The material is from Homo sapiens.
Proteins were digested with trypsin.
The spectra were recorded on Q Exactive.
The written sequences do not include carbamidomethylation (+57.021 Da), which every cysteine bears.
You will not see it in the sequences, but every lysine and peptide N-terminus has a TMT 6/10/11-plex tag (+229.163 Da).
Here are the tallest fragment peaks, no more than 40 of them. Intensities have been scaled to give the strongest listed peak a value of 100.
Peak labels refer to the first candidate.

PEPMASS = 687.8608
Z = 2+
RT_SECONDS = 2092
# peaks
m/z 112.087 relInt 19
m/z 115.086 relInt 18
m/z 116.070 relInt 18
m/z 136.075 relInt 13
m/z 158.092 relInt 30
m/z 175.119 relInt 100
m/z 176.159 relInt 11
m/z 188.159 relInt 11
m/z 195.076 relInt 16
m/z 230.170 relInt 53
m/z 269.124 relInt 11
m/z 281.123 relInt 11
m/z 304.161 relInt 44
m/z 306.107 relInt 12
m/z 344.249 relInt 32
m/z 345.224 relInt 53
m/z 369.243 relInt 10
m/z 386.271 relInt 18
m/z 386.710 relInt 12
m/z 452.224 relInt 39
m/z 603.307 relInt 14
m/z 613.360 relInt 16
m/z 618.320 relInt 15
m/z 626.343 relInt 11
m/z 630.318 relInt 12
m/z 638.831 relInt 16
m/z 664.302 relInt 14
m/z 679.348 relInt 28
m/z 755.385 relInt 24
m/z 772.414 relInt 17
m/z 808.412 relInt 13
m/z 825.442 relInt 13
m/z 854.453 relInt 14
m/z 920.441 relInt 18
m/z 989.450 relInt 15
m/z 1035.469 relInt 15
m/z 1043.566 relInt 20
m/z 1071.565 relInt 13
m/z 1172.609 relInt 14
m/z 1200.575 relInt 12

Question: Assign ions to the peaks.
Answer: immonium R-NH3 at 112.087; y(1)-NH3 at 158.092; y(1) at 175.119; intact tag at 230.170; y(2) at 304.161; b(1) at 386.271; b(4)++ at 386.710; y(5) at 603.307; b(3)-NH3 at 626.343; parent-NH3++ at 679.348; b(4)-NH3 at 755.385; b(4) at 772.414; b(5)-NH3 at 854.453; y(8) at 989.450; a(7) at 1043.566; b(7) at 1071.565

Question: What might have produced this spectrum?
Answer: REQEVAEER
Confidence: 99%

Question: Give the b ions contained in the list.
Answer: b1, b4 and b7.

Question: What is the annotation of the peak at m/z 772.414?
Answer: Assignment for m/z 772.414: b(4), i.e. the first 4 residues (REQE), charge 1+.

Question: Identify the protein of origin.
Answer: Mitotic interactor and substrate of PLK1 (MISP, Q8IVT2), residues 557 to 565.